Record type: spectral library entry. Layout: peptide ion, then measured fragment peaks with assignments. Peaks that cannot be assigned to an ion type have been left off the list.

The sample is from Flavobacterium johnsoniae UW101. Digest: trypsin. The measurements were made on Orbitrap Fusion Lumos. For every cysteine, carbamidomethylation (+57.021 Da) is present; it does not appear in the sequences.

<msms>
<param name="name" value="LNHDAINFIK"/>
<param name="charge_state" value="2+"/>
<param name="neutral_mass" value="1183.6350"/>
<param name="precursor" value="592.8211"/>
<moz>110.070 120.080 129.101 130.085 147.112 211.107 228.133 252.108 253.092 260.196 262.118 324.129 347.181 348.165 365.191 375.201 407.264 414.197 437.213 438.171 446.238 463.191 479.259 480.218 521.306 527.767 534.229 536.280 551.255 584.310 634.389 647.312 664.338 705.426 761.354 778.381 820.452 897.454 908.422 925.448 957.510</moz>
<ab>701 889 616 512 967 217 211 224 316 420 119 135 184 138 243 134 179 101 159 89 142 223 999 253 243 174 198 283 662 228 163 151 307 436 296 586 844 102 376 494 449</ab>
<ion>"H immonium" "F immonium" "y(1)-18" "y(1)-17" "y(1)" "b(2)-17" "b(2)" "internal NH" "internal HD" "y(2)" "internal NF" "internal HDA" "b(3)-18" "b(3)-17" "b(3)" "internal INF" "y(3)" "internal DAIN" "internal HDAI" "internal NHDA" "internal AINF" "b(4)-17" "y(8)^2+" "b(4)" "y(4)" "y(9)-17^2+" "b(5)-17" "y(9)^2+" "b(5)" "parent-17^2+" "y(5)" "b(6)-17" "b(6)" "y(6)" "b(7)-17" "b(7)" "y(7)" "a(8)" "b(8)-17" "b(8)" "y(8)"</ion>
</msms>
Confidence: very high

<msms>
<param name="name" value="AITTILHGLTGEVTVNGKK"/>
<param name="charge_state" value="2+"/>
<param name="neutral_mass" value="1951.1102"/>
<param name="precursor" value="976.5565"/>
<moz>157.132 185.127 186.122 187.143 195.086 215.138 251.149 268.163 286.175 308.171 332.228 369.211 387.222 446.269 482.295 500.306 545.337 595.377 613.388 646.386 661.359 670.367 670.868 722.450 745.450 750.446 807.467 920.549 931.517 1032.562 1145.642 1184.655 1202.666 1207.662 1306.729 1321.711 1322.701 1339.724 1389.771 1407.776 1452.802 1506.838</moz>
<ab>254 280 189 220 118 213 100 130 210 90 186 999 261 381 388 172 138 84 90 174 139 180 183 119 147 145 96 111 211 217 180 79 652 172 102 108 141 629 124 106 200 95</ab>
<ion>"a(2)" "b(2)" "internal GK" "internal IT-28" "internal HG" "internal IT" "internal LH" "b(3)-18" "b(3)" "internal LHG" "y(3)" "b(4)-18" "b(4)" "y(4)" "b(5)-18" "b(5)" "y(5)" "b(6)-18" "b(6)" "y(6)" "y(13)-18^2+" "y(13)^2+" "y(13)^2+ M+1" "a(7)" "y(7)" "b(7)" "b(8)" "b(9)" "y(9)" "y(10)" "y(11)" "y(12)-18" "y(12)" "b(12)" "b(13)" "y(13)-18" "y(13)-17" "y(13)" "b(14)-18" "b(14)" "y(14)" "b(15)"</ion>
</msms>
Confidence: very high

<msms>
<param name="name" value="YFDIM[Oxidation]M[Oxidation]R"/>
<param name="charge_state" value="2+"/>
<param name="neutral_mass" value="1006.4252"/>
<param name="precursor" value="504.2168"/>
<moz>120.080 136.075 157.107 175.118 283.143 311.138 405.189 426.165 469.188 518.273 582.273 633.299 697.297 780.367 844.362</moz>
<ab>192 999 21 76 312 30 55 23 35 88 65 353 165 103 47</ab>
<ion>"F immonium" "Y immonium" "y(1)-18" "y(1)" "a(2)" "b(2)" "y(3)-64" "b(3)" "y(3)" "y(4)-64" "y(4)" "y(5)-64" "y(5)" "y(6)-64" "y(6)"</ion>
</msms>
Confidence: very high